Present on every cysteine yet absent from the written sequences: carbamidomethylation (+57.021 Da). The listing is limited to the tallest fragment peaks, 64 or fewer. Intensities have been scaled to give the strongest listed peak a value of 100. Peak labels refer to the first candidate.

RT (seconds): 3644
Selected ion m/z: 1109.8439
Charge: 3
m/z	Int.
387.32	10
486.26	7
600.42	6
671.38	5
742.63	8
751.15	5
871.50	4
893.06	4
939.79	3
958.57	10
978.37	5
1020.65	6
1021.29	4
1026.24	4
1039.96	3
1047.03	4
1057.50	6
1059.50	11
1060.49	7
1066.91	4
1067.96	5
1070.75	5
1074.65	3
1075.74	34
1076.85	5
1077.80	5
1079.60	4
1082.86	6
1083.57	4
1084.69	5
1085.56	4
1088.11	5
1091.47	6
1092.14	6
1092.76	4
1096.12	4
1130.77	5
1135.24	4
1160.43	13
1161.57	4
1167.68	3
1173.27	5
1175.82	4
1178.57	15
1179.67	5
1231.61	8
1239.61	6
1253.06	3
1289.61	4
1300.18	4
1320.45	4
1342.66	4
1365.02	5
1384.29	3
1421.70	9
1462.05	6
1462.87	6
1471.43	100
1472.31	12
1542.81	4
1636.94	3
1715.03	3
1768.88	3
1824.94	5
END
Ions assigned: y3 at 387.32; y4 at 486.26; y5 at 600.42; y6 at 671.38; y7 at 742.63; y8 at 871.50; y9 at 958.57; y10 at 1059.50; y11 at 1130.77; y12 at 1231.61; y20++ at 1075.74; y22++ at 1175.82; y23++ at 1239.61; b10 at 978.37; b11 at 1079.60; b12 at 1178.57; b17 at 1768.88; b22++ at 1135.24; b28++ at 1421.70; b29++ at 1471.43; y15-NH3 at 1542.81; b12-H2O at 1160.43; y10 13C at 1060.49; b12 13C at 1179.67
Sequence: SSDASSESVQTVSQM(ox)EVQSLTATSEAANVPDR (prob. 0.99)
Modifications: oxidation on M15; Error: +1.3 ppm; Bond coverage: 15 of 31; Species: Mus musculus; Observed mass: 3326.510 Da

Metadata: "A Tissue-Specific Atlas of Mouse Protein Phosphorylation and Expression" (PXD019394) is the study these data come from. The sample derives from Mus musculus. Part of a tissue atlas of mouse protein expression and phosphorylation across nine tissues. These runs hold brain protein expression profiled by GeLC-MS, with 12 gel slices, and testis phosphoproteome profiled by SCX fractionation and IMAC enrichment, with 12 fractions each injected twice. Experimental condition: run type: fraction series; material: brain; extract: whole proteome, in-gel tryptic digest; fraction: 4. Cleaved with trypsin. Spectra were recorded on LTQ Orbitrap using CID fragmentation. MS2 resolution: low (0.5 m/z tolerance).